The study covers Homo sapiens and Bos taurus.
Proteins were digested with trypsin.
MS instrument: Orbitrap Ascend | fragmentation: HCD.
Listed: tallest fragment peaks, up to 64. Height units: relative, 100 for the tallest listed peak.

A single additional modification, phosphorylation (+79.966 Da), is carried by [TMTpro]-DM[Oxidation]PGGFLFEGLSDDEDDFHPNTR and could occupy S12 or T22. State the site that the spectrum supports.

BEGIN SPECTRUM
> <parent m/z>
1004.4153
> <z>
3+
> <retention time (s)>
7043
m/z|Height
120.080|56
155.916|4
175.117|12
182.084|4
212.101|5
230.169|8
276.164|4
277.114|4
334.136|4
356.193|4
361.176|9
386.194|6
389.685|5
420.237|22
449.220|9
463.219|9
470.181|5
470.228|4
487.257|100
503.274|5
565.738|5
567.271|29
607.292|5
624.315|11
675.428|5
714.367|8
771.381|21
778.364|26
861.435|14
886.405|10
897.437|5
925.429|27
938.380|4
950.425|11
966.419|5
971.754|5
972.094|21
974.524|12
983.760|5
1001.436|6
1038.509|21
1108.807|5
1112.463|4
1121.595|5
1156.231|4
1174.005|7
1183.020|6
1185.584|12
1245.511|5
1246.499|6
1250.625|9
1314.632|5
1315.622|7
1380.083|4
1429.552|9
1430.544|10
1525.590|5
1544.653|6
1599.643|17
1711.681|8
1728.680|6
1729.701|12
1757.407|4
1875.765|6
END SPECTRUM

The site is S12: [TMTpro]-DM[Oxidation]PGGFLFEGLS[Phospho]DDEDDFHPNTR. Checked against y4 at 487.257, y5 at 624.315 and y6 at 771.381: S12 fits, no fit for T22.

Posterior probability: 0.99
Annotation:
120.080 → immonium F
175.117 → y1
212.101 → internal PN
276.164 → y2
277.114 → internal FE
334.136 → internal FEG
386.194 → y6^2+
420.237 → b1
470.228 → y4-17
487.257 → y4
503.274 → b2-64
565.738 → y9^2+
567.271 → b2
607.292 → y5-17
624.315 → y5
714.367 → b5-64
771.381 → y6
778.364 → b5
861.435 → b6-64
886.405 → y7
897.437 → a6
925.429 → b6
938.380 → y16-98^2+
971.754 → prec-98^3+
1001.436 → y8
1038.509 → b7
1112.463 → y9-18
1174.005 → y21-98^2+
1185.584 → b8
1245.511 → y10
1250.625 → b9-64
1314.632 → b9
1429.552 → y12-98
1430.544 → y12-98 isotope
1599.643 → y14-98
1728.680 → y15-98
1875.765 → y16-98